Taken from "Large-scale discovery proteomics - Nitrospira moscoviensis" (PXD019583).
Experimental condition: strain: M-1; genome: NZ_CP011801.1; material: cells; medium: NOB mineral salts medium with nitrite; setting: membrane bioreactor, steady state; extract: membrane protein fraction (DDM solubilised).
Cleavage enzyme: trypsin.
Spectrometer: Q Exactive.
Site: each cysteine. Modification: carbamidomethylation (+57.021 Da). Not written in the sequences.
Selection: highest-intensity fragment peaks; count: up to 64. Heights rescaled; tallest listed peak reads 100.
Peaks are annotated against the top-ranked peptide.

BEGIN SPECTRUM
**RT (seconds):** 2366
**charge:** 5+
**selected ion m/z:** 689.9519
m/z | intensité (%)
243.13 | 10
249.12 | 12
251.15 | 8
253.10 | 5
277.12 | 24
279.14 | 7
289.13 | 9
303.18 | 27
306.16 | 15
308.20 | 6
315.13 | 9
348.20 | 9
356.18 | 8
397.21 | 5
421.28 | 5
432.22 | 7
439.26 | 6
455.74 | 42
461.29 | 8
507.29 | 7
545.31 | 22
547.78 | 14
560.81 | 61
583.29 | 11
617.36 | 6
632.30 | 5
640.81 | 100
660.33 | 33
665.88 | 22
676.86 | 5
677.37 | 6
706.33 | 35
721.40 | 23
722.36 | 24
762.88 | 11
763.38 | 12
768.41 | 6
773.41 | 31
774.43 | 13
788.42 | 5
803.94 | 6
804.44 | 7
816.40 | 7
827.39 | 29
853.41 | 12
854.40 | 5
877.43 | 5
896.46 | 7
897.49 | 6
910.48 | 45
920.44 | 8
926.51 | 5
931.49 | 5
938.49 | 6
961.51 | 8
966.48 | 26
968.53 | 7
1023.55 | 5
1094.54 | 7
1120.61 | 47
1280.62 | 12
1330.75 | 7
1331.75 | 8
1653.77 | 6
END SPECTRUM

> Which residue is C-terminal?
Arginine (R)

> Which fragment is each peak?
303.18 is y2, 432.22 is y3, 545.31 is y4, 660.33 is y5, 773.41 is y6, 910.48 is y7, 455.74 is y7^2, 1023.55 is y8, 1120.61 is y9, 560.81 is y9^2, 1330.75 is y11, 665.88 is y11^2, 803.94 is y13^2, 961.51 is y15^2, 722.36 is b6, 853.41 is b7, 966.48 is b8, 1094.54 is b9, 547.78 is b9^2, 583.29 is b10^2, 1280.62 is b11, 640.81 is b11^2, 706.33 is b12^2, 762.88 is b13^2, 1653.77 is b14, 827.39 is b14^2, 920.44 is b15^2, 721.40 is y12-18^2, 632.30 is b11-17^2, 938.49 is a8, 243.13 is internal-LE, 249.12 is internal-FE-28, 251.15 is internal-LH, 277.12 is internal-FE, 308.20 is internal-PLP, 315.13 is internal-QAD, 348.20 is internal-PIH, 421.28 is internal-PLPI, 461.29 is internal-LPIH, 763.38 is b13^2+i, 804.44 is y13^2+i, 1331.75 is y11+i

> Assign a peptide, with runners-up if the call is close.
AEDRLHMIQADMLEWFEPLPIHIDLEQR
Chance of being right: 99%
Competing matches: none close